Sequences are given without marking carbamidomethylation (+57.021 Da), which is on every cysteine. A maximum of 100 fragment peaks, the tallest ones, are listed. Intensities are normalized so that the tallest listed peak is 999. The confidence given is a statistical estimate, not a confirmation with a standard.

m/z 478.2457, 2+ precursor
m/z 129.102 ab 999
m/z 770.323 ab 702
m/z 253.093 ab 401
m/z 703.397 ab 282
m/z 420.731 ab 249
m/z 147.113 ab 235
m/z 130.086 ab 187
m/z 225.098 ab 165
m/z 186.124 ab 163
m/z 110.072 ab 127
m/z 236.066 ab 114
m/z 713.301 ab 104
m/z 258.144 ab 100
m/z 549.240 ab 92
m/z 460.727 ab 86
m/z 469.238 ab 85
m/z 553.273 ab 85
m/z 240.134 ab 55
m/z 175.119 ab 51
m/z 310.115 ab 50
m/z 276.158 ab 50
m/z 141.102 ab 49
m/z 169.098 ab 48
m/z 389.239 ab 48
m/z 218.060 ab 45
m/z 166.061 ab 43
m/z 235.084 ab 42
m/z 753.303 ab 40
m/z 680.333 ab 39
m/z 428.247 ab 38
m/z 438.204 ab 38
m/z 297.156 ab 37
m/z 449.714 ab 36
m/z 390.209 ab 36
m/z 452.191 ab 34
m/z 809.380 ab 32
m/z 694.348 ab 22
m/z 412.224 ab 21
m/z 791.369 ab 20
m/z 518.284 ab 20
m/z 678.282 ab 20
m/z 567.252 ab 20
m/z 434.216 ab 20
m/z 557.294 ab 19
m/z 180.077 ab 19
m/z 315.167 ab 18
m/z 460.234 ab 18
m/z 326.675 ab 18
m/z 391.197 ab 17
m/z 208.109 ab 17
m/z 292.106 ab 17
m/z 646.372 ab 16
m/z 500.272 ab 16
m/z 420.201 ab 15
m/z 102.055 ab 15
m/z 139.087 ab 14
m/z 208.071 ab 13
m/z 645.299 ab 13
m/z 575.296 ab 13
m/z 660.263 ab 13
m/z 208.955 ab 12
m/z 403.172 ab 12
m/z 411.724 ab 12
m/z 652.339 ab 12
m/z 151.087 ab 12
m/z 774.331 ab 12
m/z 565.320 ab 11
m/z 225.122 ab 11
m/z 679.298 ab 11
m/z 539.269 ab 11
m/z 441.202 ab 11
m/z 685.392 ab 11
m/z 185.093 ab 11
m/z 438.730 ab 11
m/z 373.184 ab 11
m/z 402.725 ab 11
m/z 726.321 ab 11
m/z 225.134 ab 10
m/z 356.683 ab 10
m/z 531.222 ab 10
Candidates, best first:
* DHGKELEK 99%
Monoisotopic mass: 954.4771 Da
Share of listed intensity explained: 62%
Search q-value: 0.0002
Protein: CD2-associated protein (CD2AP, Q9Y5K6)
Protein's organism: Homo sapiens
Residues the ladder does not order: none
Fragment assignments: 147.113 y1, 276.158 y2, 389.239 y3, 518.284 y4, 646.372 y5, 703.397 y6, 420.731 y7++, 253.093 b2, 310.115 b3, 438.204 b4, 567.252 b5, 680.333 b6, 809.380 b7, 129.102 y1-H2O, 130.086 y1-NH3, 258.144 y2-H2O, 500.272 y4-H2O, 685.392 y6-H2O, 411.724 y7-H2O++, 412.224 y7-NH3++, 235.084 b2-H2O, 292.106 b3-H2O, 420.201 b4-H2O, 549.240 b5-H2O, 791.369 b7-H2O, 225.098 a2, 652.339 a6, 469.238 precursor-H2O++, 297.156 internal GKE-H2O, 315.167 internal GKE, 428.247 internal GKEL, 102.055 Imm-E, 110.072 Imm-H
Likely interfering peptide: GKGCYNTR (2+), giving 175.119 y1, 186.124 b2, 390.209 y3, 403.172 b4, 553.273 y4, 713.301 y5, 770.323 y6

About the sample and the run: Source species: Homo sapiens. Sample details: run type: fraction series; material: kidney cortex biopsy, pooled; fraction: gel slice 09. The digesting enzyme was trypsin. Mass spectrometer: Q Exactive HF.